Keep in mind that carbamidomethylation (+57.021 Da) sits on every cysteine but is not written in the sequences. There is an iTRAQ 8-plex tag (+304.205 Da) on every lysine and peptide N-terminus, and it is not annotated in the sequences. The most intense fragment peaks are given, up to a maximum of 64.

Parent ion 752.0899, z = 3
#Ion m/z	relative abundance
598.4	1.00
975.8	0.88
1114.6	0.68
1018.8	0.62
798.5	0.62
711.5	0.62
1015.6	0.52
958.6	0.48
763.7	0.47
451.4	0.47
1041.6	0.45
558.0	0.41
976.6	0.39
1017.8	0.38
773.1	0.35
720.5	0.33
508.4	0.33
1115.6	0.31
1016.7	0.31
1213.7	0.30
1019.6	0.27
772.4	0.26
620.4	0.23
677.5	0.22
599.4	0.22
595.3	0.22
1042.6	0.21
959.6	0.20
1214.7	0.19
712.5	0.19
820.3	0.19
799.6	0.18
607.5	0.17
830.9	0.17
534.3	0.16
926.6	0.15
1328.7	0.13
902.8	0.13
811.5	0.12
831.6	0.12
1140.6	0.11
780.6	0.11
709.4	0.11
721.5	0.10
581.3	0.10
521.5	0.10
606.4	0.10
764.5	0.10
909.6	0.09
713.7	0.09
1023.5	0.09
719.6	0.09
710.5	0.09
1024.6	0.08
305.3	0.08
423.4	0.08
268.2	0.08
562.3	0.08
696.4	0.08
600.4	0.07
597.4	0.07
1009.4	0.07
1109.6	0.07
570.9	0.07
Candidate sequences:
* SLDGAPIGVVDQSLM(ox)K | 99%
Mods: oxidation on M15
Elemental formula: C84[13C]14H168N24[15N]2O31S
Precursor error: -0.9 ppm
Explained intensity: 65%
Backbone bonds with an ion: 11 of 15
Order taken from the database: S1-G4, A5-P6
What each peak is:
- b6^2+, 423.4
- y1, 451.4
- b8^2+, 508.4
- y6^2+, 521.5
- b9^2+, 558.0
- y7^2+, 570.9
- y2-17, 581.3
- y2, 598.4
- y2 isotope, 599.4
- b10^2+, 607.5
- b3 or y8^2+, 620.4
- b4, 677.5
- y10-18^2+, 696.4
- y3, 711.5
- y3 isotope, 712.5
- b13-18^2+, 763.7
- b13^2+, 772.4
- y12-18^2+ or y4-18, 780.6
- y4, 798.5
- y4 isotope, 799.6
- b15^2+, 902.8
- y5-17, 909.6
- y5, 926.6
- b7, 958.6
- b7 isotope, 959.6
- b8, 1015.6
- b8 isotope, 1016.7
- y6-18, 1023.5
- y6, 1041.6
- y6 isotope, 1042.6
- b9, 1114.6
- b9 isotope, 1115.6
- y7, 1140.6
- b10, 1213.7
- b10 isotope, 1214.7
- b11, 1328.7

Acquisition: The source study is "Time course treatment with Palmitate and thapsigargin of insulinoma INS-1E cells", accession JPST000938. In terms of species, the sample is from Rattus rattus. Digestion of the proteins employed trypsin. Run on LTQ Orbitrap Velos, fragmented with CID. Fragment tolerance: 0.5 m/z.